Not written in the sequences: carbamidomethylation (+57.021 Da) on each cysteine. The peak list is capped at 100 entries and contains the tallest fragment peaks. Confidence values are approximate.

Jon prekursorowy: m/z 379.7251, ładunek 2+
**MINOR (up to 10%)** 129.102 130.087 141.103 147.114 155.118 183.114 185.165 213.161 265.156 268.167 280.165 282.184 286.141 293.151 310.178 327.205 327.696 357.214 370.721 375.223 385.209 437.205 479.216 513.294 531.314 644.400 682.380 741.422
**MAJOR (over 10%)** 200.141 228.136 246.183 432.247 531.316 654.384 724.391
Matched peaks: y1+ +K (147.114) | y2+ +V (246.183) | y3+ +E (375.223) | y4+ +G (432.247) | y5+ +V (531.314) | y6+ +L (644.400) | b2+ +NL (228.136) | b3+ +V (327.205) | y1-H2O+ (129.102) | y1-NH3+ (130.087) | y3-H2O+ (357.214) | b3-NH3+ (310.178) | a2+ (200.141) | precursor-H2O++ (370.721) | int LV-CO (185.165) | int LV (213.161) | int VGE (286.141) | int VGEV (385.209)
Possible identities:
#1 NLVGEVK (almost certain)
Modified residues: none
Chemical formula: C33H59N9O11
Precursor mass error: +3.0 ppm
Bond coverage: 6 of 6
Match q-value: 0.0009
From protein: Vitellogenin-1 (A0A1Z5LIL2)
Position in protein: 397-403
Protein's organism: Ornithodoros moubata
Observed mass: 757.436 Da
Order not shown by the fragments: none

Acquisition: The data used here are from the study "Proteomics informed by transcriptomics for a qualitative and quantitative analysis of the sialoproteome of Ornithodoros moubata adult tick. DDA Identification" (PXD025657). The sample comes from Ornithodoros moubata. Recorded for this sample: material: saliva; time: adult. Proteolysis was carried out with trypsin. Instrument | TripleTOF 6600.